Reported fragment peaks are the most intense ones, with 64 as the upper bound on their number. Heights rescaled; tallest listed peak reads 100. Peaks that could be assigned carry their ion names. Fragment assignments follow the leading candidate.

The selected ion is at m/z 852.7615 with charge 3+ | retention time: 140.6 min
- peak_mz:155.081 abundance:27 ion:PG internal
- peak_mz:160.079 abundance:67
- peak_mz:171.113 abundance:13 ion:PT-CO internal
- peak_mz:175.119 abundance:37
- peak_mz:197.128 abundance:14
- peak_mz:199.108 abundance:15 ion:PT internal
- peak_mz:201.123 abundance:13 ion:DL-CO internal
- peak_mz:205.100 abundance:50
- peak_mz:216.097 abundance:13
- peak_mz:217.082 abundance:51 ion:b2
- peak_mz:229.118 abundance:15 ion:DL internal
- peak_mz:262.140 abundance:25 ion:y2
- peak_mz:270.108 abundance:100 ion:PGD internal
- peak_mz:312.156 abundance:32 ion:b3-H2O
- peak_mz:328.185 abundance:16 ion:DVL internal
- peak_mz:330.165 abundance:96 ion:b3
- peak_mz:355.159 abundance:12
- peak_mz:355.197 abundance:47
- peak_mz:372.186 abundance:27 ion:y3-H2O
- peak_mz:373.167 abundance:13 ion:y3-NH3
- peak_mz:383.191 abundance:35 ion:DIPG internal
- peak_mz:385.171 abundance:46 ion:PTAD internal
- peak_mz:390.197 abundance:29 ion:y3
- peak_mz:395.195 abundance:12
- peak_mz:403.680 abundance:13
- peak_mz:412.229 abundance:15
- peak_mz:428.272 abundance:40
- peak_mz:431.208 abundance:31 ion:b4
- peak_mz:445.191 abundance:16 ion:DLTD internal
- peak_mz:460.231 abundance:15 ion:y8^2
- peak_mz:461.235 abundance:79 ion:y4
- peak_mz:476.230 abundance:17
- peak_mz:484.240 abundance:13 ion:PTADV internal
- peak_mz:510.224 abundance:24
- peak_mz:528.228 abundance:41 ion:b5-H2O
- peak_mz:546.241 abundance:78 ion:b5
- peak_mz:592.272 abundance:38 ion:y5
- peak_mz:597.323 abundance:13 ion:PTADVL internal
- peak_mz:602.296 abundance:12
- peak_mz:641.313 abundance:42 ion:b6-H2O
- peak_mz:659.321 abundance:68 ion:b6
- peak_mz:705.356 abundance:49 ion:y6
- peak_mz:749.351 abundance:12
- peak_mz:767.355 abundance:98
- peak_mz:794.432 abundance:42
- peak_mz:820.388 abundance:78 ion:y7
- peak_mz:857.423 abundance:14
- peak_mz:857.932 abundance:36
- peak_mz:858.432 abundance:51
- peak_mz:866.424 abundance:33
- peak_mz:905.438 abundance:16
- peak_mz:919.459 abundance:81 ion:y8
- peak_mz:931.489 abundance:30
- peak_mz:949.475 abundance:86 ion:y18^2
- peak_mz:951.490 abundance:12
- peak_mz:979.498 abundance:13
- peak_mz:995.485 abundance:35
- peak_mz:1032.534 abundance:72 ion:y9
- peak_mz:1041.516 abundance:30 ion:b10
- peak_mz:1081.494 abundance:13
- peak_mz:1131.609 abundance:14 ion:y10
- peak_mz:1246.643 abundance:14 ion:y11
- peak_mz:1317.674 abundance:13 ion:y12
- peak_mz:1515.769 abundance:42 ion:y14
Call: TDLTDIPGDLPTADVLVDLMAQDK (confidence 99%)
Modifications: none | Calculated mass: 2555.2677 Da | Error: -1.9 ppm | Matched intensity: 65% | Bonds covered: 17 of 23 | Protein: 3-dehydroquinate synthase (aroB, Q5LSX9)

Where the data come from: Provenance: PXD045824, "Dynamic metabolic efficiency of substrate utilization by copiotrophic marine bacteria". The study covers Alteromonas macleodii and Ruegeria pomeroyi DSS-3. Experimental condition: strain: DSS-3; material: cells; medium: acetate. enzyme=trypsin. MS instrument: Orbitrap Fusion.